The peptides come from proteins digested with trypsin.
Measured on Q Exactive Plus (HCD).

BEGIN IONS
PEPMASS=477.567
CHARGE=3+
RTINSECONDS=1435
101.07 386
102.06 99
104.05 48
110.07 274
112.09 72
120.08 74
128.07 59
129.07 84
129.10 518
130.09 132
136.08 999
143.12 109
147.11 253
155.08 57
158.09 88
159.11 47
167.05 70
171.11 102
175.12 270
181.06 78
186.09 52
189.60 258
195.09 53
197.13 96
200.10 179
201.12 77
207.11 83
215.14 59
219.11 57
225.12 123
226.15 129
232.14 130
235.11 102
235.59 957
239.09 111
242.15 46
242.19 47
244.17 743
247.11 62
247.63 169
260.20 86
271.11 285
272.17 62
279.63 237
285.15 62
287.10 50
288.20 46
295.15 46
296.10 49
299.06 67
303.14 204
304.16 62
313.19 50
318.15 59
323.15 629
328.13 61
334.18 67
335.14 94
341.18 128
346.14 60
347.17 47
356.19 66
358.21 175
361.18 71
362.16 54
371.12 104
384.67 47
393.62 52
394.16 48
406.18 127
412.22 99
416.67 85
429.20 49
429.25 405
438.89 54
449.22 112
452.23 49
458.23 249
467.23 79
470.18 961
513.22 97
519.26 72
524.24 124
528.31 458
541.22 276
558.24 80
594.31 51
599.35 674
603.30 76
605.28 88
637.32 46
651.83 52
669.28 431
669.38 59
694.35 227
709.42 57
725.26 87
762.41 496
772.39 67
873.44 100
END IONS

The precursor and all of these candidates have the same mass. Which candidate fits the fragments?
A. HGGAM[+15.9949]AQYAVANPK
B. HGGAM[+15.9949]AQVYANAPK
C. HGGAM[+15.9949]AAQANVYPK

HGGAM[+15.9949]AQYAVANPK (A).

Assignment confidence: very high
Assigned peaks: imm(Y) = 136.08, b5 = 470.18, b5++ = 235.59, y2 = 244.17, y6 = 599.35, b4 = 323.15, y1-H2O = 129.10, y7 = 762.41, y5 = 528.31, b7 = 669.28, y4 = 429.25, imm(Q) = 101.07, b6++ = 271.11, b6 = 541.22, imm(H) = 110.07, y1 = 147.11, internal AQ = 200.10, y3 = 358.21, y1-NH3 = 130.09, y2-H2O = 226.15, y3-NH3 = 341.18, b5-CH4SO = 406.18, internal AV-CO = 143.12, internal AV = 171.11, internal YA = 235.11, y8-NH3 = 873.44, y4-NH3 = 412.22, a6 = 513.22, b7++ = 335.14, internal AN-CO = 158.09, b7-CH4SO = 605.28, b8++ = 416.67, internal GA = 129.07, internal YA-CO = 207.11, internal YAV = 334.18, internal AVAN = 356.19, internal VAN = 285.15, b2 = 195.09, internal AN = 186.09, imm(M) = 104.05, internal AVA = 242.15, a4 = 295.15